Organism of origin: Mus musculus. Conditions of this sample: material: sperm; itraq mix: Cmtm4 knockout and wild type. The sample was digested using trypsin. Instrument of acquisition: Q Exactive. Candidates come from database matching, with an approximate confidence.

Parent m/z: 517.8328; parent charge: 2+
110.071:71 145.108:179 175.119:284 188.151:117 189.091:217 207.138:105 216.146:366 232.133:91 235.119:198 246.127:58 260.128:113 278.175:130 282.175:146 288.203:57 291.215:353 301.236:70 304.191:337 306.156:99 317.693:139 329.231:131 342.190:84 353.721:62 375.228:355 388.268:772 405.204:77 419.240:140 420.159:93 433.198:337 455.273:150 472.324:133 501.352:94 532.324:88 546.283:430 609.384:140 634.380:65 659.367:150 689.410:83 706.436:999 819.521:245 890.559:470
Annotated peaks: {"110.071": "immonium H", "145.108": "intact tag", "175.119": "y_1", "188.151": "a_1", "216.146": "b_1", "282.175": "b_4(2+)", "288.203": "y_2", "301.236": "a_2", "306.156": "int(PHA)", "317.693": "b_5(2+)", "329.231": "b_2", "353.721": "y_6(2+)", "419.240": "int(LPHA)", "472.324": "y_4", "532.324": "int(PHAIL)", "609.384": "y_5", "634.380": "b_5", "689.410": "y_6-NH3", "706.436": "y_6", "819.521": "y_7"}
Putative IDs:
  [iTRAQ4plex]-ALPHAILR (prob. 99%)
Mods: an iTRAQ 4-plex tag on the N-terminus | Calculated mass: 1033.6518 Da | Error: -0.8 ppm | Intensity explained: 44% | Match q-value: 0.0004 | Specificity: one end was not made by the enzyme | Residues the ladder does not order: none